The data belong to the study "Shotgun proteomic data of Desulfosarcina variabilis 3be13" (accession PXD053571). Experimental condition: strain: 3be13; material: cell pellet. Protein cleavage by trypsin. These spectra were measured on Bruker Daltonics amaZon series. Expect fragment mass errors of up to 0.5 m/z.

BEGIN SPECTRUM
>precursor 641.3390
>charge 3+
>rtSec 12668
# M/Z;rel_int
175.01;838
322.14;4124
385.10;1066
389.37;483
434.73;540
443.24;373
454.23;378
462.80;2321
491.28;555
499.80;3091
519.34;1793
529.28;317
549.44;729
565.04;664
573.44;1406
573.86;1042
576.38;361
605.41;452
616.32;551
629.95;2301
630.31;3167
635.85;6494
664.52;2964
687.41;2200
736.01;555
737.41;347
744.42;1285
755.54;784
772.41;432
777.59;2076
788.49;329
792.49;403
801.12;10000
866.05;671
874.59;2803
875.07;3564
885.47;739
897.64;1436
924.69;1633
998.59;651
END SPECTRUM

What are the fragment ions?
b14^2+ 801.12
y2 322.14
b11^2+ 630.31
b9^2+ 499.80
y5 664.52
b15^2+ 874.59
y7^2+ 462.80
b12^2+ 687.41
y6 777.59
y8^2+ 519.34
y7 924.69
b10^2+ 573.44
b13^2+ or a7 744.42
y1 175.01
b7-NH3 755.54
b8 885.47
y4 549.44
b9 998.59
y6^2+ 389.37
b7 772.41
b8^2+ 443.24

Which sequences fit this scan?
DKEGQDVLIFIDNIFR
Assignment confidence: 99%
Also possible: none